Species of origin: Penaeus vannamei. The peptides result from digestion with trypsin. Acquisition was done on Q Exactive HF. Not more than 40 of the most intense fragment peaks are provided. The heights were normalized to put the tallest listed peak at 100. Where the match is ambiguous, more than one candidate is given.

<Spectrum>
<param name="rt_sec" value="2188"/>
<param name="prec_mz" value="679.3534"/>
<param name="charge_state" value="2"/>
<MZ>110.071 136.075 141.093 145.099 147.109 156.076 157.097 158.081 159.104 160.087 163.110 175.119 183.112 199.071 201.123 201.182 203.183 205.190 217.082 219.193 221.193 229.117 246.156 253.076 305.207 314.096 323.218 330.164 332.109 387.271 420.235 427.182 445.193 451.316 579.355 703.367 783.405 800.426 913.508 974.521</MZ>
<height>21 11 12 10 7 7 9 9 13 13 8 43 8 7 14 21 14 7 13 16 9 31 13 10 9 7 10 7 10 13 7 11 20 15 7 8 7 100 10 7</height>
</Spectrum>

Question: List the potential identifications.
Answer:
1) LDTDIPTNLEAR [99%]

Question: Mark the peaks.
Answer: 175.12: y1 +R, 246.16: y2 +A, 703.37: y6, 800.43: y7 +P, 913.51: y8 +I, 229.12: b2 +LD, 330.16: b3 +T, 445.19: b4 +D, 783.41: y7-NH3, 427.18: b4-H2O, 201.12: a2, 199.07: int(DT-H2O), 217.08: int(DT), 314.10: int(DTD-H2O), 332.11: int(DTD)

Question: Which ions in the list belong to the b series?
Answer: b2, b3 and b4.

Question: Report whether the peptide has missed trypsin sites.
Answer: Missed cleavages: none.

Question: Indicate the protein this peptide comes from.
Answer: sphingolipid 4-desaturase (C7M84_005876, A0A423TGK9), residues 140 to 151.